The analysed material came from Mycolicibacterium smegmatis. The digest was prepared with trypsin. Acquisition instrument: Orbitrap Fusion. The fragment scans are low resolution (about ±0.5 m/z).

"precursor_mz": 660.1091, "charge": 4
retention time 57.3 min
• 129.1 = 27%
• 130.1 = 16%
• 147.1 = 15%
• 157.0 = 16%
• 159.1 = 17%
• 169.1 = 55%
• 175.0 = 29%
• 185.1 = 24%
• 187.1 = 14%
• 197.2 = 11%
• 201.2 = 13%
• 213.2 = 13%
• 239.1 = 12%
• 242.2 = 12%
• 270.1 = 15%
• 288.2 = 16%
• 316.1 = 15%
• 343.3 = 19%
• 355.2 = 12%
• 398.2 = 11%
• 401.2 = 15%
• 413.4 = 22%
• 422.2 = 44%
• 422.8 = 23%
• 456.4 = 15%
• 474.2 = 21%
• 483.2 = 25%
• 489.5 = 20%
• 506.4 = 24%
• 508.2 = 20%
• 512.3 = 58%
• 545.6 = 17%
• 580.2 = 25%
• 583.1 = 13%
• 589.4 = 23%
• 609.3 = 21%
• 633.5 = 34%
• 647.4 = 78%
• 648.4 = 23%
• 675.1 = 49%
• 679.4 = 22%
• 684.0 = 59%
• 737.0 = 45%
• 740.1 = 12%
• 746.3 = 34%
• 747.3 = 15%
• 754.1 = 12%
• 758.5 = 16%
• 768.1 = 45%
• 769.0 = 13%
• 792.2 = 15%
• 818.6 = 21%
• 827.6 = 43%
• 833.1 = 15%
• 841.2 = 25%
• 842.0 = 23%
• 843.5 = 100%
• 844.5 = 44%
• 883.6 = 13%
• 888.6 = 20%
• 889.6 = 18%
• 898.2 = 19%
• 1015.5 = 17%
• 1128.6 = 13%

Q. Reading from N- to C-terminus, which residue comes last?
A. That is lysine (K).

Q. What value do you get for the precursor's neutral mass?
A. Take the m/z, subtract 1.00728, multiply what remains by 4, and you get 2636.407 Da.

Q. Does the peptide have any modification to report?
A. The answer is no.

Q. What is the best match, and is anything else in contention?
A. VGTIHTPHGDIHTPAFIPVGTAATVK 0.98

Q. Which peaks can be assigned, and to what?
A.
129.1 → a2 or y1-H2O
147.1 → y1
157.0 → b2
401.2 → y4-NH3
422.2 → b8^2 or y9^2
489.5 → y5
508.2 → b5 or b10^2
512.3 → b15^3
580.2 → y17^3
609.3 → b6
633.5 → b12^2
647.4 → y7
648.4 → y7 M+1
684.0 → b13^2
746.3 → y8
747.3 → y8 M+1
768.1 → b15^2
843.5 → y9 or b8
898.2 → y18^2 or b17^2
1128.6 → b11